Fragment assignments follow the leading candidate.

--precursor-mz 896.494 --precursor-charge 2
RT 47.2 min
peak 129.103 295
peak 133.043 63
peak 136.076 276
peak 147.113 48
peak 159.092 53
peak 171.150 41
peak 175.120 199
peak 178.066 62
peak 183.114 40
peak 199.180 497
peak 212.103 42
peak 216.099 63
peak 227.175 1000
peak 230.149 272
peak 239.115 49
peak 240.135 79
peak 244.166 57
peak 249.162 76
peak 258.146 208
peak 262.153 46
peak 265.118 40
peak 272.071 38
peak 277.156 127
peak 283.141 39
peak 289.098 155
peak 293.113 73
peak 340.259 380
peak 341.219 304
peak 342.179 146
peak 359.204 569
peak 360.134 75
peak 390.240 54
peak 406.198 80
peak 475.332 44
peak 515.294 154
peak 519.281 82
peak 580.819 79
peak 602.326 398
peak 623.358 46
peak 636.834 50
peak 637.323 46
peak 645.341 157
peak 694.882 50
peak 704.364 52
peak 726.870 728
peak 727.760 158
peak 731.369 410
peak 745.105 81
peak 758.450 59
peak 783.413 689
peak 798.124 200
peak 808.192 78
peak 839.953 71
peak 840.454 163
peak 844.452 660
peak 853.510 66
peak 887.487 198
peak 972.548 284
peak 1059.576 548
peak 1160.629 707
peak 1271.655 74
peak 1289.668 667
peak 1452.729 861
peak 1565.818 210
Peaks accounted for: y1+ +R (175.12), y2+ +S (262.15), y3+ +P (359.20), y5+ +GV (515.29), y6+ +S (602.33), y7+ +E (731.37), y8+ +L (844.45), y12+ (1289.67), y12++ (645.34), y13+ +Y (1452.73), y13++ (726.87), y14+ +I (1565.82), y14++ (783.41), y15++ +L (839.95), b2+ +LL (227.18), b3+ +I (340.26), y3-NH3+ (342.18), y12-H2O+ (1271.66), a2+ (199.18), precursor-H2O++ (887.49), int(K(cm)A-CO) (230.15), int(IY-CO) (249.16), int(K(cm)A) (258.15), int(IY) (277.16), int(LIY) (390.24), imm(Y) (136.08)
Peptide: LLIYK(cm)ASTLESGVPSR
Conf.: 70%

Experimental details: The sample derives from Homo sapiens. Sample details: strain: THP-1; material: nuclear lysate; treatment: IgG control immunoprecipitation. Enzyme: trypsin. Instrument and fragmentation method: Q Exactive, HCD.